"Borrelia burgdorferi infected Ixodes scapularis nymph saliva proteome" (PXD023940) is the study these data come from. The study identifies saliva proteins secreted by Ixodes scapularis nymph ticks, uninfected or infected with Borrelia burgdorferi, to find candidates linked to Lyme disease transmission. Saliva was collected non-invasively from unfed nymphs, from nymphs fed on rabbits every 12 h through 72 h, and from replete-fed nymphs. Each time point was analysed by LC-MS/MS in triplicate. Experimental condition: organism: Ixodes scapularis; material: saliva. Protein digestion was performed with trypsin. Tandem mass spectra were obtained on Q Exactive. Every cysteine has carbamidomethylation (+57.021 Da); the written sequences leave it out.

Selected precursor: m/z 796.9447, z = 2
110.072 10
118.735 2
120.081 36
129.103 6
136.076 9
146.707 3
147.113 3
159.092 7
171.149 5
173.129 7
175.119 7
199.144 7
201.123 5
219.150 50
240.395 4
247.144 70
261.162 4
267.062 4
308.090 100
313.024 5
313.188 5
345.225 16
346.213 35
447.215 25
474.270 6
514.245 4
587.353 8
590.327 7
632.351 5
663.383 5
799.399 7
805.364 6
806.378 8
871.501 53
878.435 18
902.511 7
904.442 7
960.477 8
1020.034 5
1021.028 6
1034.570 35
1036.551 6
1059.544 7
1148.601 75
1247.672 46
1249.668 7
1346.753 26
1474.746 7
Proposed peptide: FVVVNYGNILEGLR (0.99)
Mods: none
Intensity explained: 62%
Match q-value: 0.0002
Protein match: Metalloendopeptidase (IscW_ISCW016405, B7P1X1)
Ion assignments: 120.081 immonium F, 136.076 immonium Y, 171.149 int. VV-CO, 175.119 y1, 199.144 int. VV, 219.150 a2, 247.144 b2, 313.188 int. VVN, 345.225 y3, 346.213 b3, 474.270 y4, 587.353 y5, 871.501 y8, 1034.570 y9, 1148.601 y10, 1247.672 y11, 1346.753 y12